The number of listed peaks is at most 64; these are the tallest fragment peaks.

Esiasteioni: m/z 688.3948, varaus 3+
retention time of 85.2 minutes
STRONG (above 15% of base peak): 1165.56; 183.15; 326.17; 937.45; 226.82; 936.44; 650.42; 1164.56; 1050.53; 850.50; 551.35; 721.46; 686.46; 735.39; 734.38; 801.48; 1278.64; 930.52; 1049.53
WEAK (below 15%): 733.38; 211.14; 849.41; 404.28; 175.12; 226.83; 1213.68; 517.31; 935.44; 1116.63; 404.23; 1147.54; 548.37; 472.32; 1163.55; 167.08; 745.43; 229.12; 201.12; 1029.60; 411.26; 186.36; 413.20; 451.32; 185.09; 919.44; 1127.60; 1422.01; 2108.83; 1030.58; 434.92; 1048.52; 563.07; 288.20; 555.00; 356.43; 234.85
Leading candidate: (tmtpro)-VFVAEPSVEDTIAILR, 0.99
PTMs: a TMTpro tag on the N-terminus
Chemical formula: C88[13C]7H156N20[15N]2O28
Monoisotopic mass: 2062.1635 Da
Mass error: -0.4 ppm
Matched intensity: 25%
Bond coverage: 13 of 15
Measured neutral mass: 2062.163 Da
Peak assignments:
y1 175.12
y2 288.20
b1 404.28
internal EPSV 413.20
y4 472.32
b2 551.35
b3 650.42
y6 686.46
b4 721.46
y7 801.48
b5 850.50
y8 930.52
y9 1029.60
y10 1116.63
y11 1213.68

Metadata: Proteolysis was carried out with trypsin. The instrument in this experiment was Orbitrap Fusion Lumos.